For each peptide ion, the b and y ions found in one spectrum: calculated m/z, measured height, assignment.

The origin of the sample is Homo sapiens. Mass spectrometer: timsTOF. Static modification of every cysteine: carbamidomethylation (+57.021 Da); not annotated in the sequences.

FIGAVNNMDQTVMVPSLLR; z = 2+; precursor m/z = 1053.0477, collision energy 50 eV
318.1812 36 b3
389.2183 32 b4
488.2867 34 b5
488.3191 9 y4
585.3719 100 y5
684.4403 49 y6
716.3726 20 b7
815.4808 28 y7
914.5492 8 y8
962.4400 22 b9
1015.5969 22 y9
1143.6554 10 y10
1191.5463 35 b11
1258.6824 8 y11
1290.6147 14 b12
1617.8087 3 y14

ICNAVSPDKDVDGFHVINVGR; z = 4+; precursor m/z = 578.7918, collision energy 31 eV
274.1220 31 b2
445.2518 100 y4
459.2020 23 b4
558.3358 92 y5
606.8278 69 y11++
657.4042 52 y6
664.3413 62 y12++
728.3888 38 y13++
785.9023 61 y14++
794.4631 41 y7
828.3777 41 b15++
834.4286 55 y15++
877.9446 36 y16++
927.4789 73 y17++
941.5316 44 y8
962.9974 39 y18++
998.5530 64 y9
1113.5800 39 y10
1327.6753 6 y12

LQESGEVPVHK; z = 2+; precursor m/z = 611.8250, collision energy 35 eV
242.1499 46 b2
284.1717 57 y2
371.1925 35 b3
383.2401 20 y3
480.2929 100 y4
515.2460 8 b5
579.3613 43 y5
644.2886 19 b6
708.4039 26 y6
743.3570 19 b7
765.4254 21 y7
852.4574 24 y8
939.4782 8 b9
981.5000 61 y9
1076.5371 21 b10

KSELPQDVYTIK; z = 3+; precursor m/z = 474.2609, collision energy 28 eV
260.1969 65 y2
361.2445 78 y3
458.2609 78 b4
482.2609 100 y8++
524.3079 67 y4
555.3137 57 b5
623.3763 52 y5
637.8350 68 b11++
738.4033 60 y6
897.4677 39 b8

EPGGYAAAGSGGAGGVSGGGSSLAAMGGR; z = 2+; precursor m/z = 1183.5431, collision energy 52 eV
289.1619 71 y3
420.2024 100 y4
491.2395 75 y5
562.2766 39 y6
575.2460 41 b6
646.2831 18 b7
717.3203 29 b8
849.4247 64 y9
906.4462 18 y10
963.4677 32 y11
975.4166 31 b12
1020.4891 46 y12
1107.5211 35 y13
1160.4967 30 b15
1320.6324 19 y16
1505.7125 46 y19

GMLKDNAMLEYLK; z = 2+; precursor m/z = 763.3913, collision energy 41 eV
260.1969 50 y2
423.2602 83 y3
545.2752 21 b5
552.3028 48 y4
665.3868 57 y5
730.3552 44 b7
796.4274 40 y6
867.4645 67 y7
974.4798 65 b9
1096.5343 24 y9
1103.5223 7 b10
1224.6293 100 y10

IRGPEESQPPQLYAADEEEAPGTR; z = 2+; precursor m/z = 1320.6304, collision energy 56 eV
501.2780 51 y5
553.3093 27 b5
630.3206 100 y6
888.4058 84 y8
897.4424 76 b8

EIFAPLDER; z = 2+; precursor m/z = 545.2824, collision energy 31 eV
243.1339 46 b2
304.1616 62 y2
390.2024 33 b3
419.1885 38 y3
532.2725 45 y4
629.3253 100 y5
700.3624 31 y6
847.4308 35 y7
915.4458 19 b8
960.5149 22 y8

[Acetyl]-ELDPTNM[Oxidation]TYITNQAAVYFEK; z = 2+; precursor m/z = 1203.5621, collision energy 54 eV
276.1554 47 y2
423.2238 100 y3
586.2872 92 y4
598.2719 53 b5
685.3555 34 y5
756.3926 51 y6
827.4298 33 y7
955.4883 53 y8
1069.5312 39 y9
1170.5790 32 y10